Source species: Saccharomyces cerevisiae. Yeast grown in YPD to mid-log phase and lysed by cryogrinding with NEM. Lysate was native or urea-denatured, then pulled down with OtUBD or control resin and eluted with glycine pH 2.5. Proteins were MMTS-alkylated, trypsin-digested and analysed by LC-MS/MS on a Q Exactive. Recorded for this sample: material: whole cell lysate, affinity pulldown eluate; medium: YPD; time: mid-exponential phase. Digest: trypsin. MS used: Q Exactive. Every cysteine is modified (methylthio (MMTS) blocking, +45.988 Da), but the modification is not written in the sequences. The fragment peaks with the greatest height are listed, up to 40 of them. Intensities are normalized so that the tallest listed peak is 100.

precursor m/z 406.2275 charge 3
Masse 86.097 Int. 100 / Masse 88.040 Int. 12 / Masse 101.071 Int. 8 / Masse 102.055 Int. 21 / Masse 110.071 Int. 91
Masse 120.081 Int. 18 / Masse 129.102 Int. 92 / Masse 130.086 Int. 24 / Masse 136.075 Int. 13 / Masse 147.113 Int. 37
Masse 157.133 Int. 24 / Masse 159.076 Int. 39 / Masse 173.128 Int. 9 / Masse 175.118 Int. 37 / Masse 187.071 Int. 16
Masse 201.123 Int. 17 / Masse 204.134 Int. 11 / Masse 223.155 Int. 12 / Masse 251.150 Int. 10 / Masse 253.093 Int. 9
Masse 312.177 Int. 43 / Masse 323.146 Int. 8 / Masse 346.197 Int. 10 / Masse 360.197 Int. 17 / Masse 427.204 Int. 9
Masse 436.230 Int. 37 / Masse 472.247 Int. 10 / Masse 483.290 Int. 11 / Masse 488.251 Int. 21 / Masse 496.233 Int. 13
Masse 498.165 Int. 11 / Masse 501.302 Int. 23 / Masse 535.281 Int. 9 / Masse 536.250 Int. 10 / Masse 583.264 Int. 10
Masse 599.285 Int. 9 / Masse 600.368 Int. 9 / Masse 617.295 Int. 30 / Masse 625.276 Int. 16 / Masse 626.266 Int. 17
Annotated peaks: 175.12 [y1 +R]; 360.20 [y3 +NA]; 488.25 [y4 +Q]; 617.30 [y5 +E]; 501.30 [b5]; 251.15 [b5^2]; 600.37 [b6 +V]; 599.29 [y5-H2O]; 483.29 [b5-H2O]; 86.10 [imm(L/I)]; 101.07 [imm(Q)]; 102.06 [imm(E)]
Sequence: KGTTIVEQNAR
Assignment confidence: 0.99
Runners-up: n/a
Calculated monoisotopic mass: 1215.6571 Da
Precursor mass error: +2.9 ppm
Explained intensity: 32%
Bond coverage: 5 of 10
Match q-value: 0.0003
Species: Saccharomyces cerevisiae
Order not shown by the fragments: K1-I5, N9-A10